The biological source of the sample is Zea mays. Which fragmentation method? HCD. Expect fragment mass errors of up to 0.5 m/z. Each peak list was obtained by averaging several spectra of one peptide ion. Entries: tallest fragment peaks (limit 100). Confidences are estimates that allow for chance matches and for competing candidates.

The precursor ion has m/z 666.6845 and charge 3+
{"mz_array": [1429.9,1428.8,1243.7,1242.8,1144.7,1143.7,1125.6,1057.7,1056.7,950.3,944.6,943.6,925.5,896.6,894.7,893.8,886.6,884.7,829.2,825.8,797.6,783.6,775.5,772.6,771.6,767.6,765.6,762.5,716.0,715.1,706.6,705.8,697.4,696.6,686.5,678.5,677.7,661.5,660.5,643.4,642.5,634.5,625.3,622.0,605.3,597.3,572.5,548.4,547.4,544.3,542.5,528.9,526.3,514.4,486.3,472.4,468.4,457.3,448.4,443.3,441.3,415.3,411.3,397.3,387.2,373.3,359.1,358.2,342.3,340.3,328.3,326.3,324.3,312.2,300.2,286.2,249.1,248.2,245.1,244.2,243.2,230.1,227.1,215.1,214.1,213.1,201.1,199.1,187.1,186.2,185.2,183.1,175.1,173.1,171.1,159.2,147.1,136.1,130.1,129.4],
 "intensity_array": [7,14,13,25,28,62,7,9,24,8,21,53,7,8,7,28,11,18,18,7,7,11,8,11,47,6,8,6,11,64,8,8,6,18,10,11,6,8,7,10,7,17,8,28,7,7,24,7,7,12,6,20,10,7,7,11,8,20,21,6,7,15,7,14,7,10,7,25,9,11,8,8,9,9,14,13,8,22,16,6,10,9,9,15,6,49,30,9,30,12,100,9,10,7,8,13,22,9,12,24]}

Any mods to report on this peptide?
The answer is no.

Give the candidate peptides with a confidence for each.
VLEDIGEVSLGDHSVSLTK
Probability correct: 0.99
Lower-ranked matches: nothing close

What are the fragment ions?
a2 (185.2), y14 2+ (715.1), y11 (1143.7), y9 (943.6), b2 (213.1), y15 2+ or y7 (771.6), y11 M+1 (1144.7), y12 2+ (622.0), y17 2+ (893.8), y12 (1242.8), y11 2+ (572.5), y10 (1056.7), y1 (147.1), y2 (248.2), y4 (448.4), y9 M+1 (944.6), b4 (457.3), y16 2+ (829.2), y6 (634.5), y12 3+ (415.3), y14 (1428.8), y12 M+1 (1243.7), y8 (886.6), y13 2+ (686.5), b3-H2O (324.3), y10 M+1 (1057.7), b3 (342.3), y18 2+ (950.3), y11-H2O (1125.6), y5 (547.4), y9-H2O (925.5), y14 M+1 (1429.9), b12-H2O 2+ (605.3), y15-H2O 2+ (762.5), a5 (542.5)

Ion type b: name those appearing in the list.
b2, b3 and b4.

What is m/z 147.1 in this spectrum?
m/z 147.1: y1, the last residue (K), charge 1+.

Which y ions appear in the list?
y1, y2, y4, y5, y6, y8, y9, y10, y11, y12, y13, y14, y16, y17 and y18.